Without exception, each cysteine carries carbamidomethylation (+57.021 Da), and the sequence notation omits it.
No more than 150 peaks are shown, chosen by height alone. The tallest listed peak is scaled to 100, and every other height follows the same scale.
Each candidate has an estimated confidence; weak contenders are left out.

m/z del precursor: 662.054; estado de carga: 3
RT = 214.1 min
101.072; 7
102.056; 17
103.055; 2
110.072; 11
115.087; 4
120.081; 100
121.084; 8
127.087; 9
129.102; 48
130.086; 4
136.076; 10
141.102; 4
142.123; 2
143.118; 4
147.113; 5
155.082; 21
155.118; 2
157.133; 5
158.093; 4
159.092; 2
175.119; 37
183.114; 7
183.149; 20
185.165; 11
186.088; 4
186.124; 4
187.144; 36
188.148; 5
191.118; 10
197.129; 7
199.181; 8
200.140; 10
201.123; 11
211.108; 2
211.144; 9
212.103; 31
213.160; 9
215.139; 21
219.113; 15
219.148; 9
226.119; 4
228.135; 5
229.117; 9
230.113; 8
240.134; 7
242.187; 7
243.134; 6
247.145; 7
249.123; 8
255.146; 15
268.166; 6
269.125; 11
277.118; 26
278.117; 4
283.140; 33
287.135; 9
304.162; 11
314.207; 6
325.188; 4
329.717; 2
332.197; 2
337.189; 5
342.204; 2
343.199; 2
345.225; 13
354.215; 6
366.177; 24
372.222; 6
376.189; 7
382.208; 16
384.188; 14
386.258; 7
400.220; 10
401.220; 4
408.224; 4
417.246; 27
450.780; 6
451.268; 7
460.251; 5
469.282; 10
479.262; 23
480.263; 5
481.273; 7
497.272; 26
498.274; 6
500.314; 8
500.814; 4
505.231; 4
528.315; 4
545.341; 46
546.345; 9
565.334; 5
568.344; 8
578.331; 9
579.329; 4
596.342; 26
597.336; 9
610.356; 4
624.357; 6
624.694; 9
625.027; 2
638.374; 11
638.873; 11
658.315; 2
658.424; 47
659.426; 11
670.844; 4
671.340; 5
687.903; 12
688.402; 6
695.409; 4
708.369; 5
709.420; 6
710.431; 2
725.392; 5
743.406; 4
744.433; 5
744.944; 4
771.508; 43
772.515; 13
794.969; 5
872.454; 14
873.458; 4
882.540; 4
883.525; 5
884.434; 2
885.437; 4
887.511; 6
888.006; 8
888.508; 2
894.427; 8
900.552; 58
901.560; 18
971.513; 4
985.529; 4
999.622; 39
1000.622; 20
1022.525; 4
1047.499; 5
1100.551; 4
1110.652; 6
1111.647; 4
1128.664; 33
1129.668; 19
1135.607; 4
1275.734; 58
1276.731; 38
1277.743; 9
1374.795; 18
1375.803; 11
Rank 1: IPGGATLVFEVELLKIER (secure, 99%)
Calculated monoisotopic mass: 1983.1405 Da
Bonds covered: 17 of 17
Protein match: Peptidyl-prolyl cis-trans isomerase FKBP2 (FKBP2, P26885)
Residues: 121-138
Organism: Homo sapiens
Order not shown by the fragments: none
Peak identities: E immonium = 102.06 | F immonium = 120.08 | F immonium 13C = 121.08 | internal PG-CO = 127.09 | internal PG = 155.08 | y1-NH3 = 158.09 | y1 = 175.12 | a2 = 183.15 | internal LV-CO = 185.17 | internal GGA = 186.09 | internal TL-CO = 187.14 | internal TL-CO 13C = 188.15 | internal TL-H2O = 197.13 | internal EV-CO = 201.12 | internal EV-H2O = 211.11 | b2 = 211.14 | internal PGG = 212.10 | internal LV = 213.16 | internal TL = 215.14 | internal VF-CO = 219.15 | internal EV = 229.12 | internal GAT = 230.11 | internal LK = 242.19 | internal EL = 243.13 | internal VF = 247.15 | internal FE-CO = 249.12 | b3 = 268.17 | internal FE = 277.12 | internal PGGA = 283.14 | y2-NH3 = 287.14 | y2 = 304.16 | internal TLV = 314.21 | b4 = 325.19 | y5++ = 329.72 | internal VEL = 342.20 | internal GATL = 343.20 | internal VFE = 376.19 | internal PGGAT = 384.19 | y6++ = 386.26 | y3-NH3 = 400.22 | y3-NH3 13C = 401.22 | y3 = 417.25 | y7++ = 450.78 | b6-H2O = 479.26 | b6-H2O 13C = 480.26 | b6 = 497.27 | b6 13C = 498.27 | y8++ = 500.31 | y8++ 13C = 500.81 | internal FEVE = 505.23 | y4-NH3 = 528.32 | y4 = 545.34 | y4 13C = 546.35 | b7 = 610.36 | y17+++ = 624.36 | y17+++ 13C = 624.69 | y17+++ 13C2 = 625.03 | y10++ = 638.37 | y10++ 13C = 638.87 | y5 = 658.42 | y5 13C = 659.43 | y11++ = 687.90 | y11++ 13C = 688.40 | b8 = 709.42 | y6 = 771.51 | y6 13C = 772.52 | y13++ = 794.97 | y7-H2O = 882.54 | y7-NH3 = 883.53 | y16++ = 887.51 | y16++ 13C = 888.01 | y16++ 13C2 = 888.51 | y7 = 900.55 | y7 13C = 901.56 | b10 = 985.53 | y8 = 999.62 | y8 13C = 1000.62 | y9-H2O = 1110.65 | y9-H2O 13C = 1111.65 | y9 = 1128.66 | y9 13C = 1129.67 | y10 = 1275.73 | y10 13C = 1276.73 | y10 13C2 = 1277.74 | y11 = 1374.80 | y11 13C = 1375.80

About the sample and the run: The sample comes from Homo sapiens. Sample conditions: material: primary fibroblasts; treatment: interleukin 1-beta; extract: cytoplasmic fraction; method: Q Exactive, data-dependent, label-free. Proteins were subjected to digestion with trypsin. Peptide fragmentation: HCD.